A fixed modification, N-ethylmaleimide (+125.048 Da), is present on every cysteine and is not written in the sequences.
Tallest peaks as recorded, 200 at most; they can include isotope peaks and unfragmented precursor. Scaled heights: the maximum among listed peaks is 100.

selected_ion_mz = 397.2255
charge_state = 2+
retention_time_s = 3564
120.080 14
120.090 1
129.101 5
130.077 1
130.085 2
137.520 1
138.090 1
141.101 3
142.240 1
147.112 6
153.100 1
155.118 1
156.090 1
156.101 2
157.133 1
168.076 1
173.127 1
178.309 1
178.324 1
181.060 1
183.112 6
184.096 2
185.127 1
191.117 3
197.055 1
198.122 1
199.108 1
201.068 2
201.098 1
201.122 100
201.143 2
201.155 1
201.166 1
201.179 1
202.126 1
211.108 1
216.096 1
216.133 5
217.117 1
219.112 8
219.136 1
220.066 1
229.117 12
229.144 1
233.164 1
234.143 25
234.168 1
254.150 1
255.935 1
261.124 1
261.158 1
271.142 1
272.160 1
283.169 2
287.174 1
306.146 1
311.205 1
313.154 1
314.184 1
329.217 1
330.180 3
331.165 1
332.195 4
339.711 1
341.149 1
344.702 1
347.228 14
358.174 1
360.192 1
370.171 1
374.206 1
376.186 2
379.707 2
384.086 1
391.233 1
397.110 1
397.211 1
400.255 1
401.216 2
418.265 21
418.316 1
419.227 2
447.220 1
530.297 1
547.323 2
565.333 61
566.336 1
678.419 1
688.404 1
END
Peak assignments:
201.122  a2
565.333  y5
234.143  y2
418.265  y4
347.228  y3
120.080  immonium F
229.117  b2
219.112  int. FA
147.112  y1
216.133  y2-H2O
129.101  y1-H2O
332.195  int. LFA
191.117  int. FA-CO
419.227  a4
283.169  y5(2+)
547.323  y5-H2O
130.085  y1-NH3
376.186  b3
566.336  y5 isotope
233.164  int. LF-CO
329.217  y3-H2O
157.133  int. AL-CO
185.127  int. AL
272.160  int. ALS
400.255  y4-H2O
678.419  y6
261.158  int. LF
447.220  b4
339.711  y6(2+)
234.168  int. LF-CO isotope
217.117  y2-NH3
358.174  b3-H2O
254.150  int. ALS-H2O
211.108  b2-H2O
Plausible peptides:
1. DLFALSK: 99%
Calculated monoisotopic mass: 792.4382 Da
Share of listed intensity explained: 87%
Precursor neutral mass: 792.436 Da

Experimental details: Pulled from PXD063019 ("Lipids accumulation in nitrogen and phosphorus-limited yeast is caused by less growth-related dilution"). Organisms in this study: Yarrowia lipolytica and Rhodotorula toruloides. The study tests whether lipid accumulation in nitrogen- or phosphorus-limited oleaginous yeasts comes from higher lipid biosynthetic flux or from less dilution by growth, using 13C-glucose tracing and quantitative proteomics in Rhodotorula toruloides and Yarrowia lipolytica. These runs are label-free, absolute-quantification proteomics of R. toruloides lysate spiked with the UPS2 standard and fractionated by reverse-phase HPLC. Protease for the digest: trypsin. How were the ions fragmented? By HCD.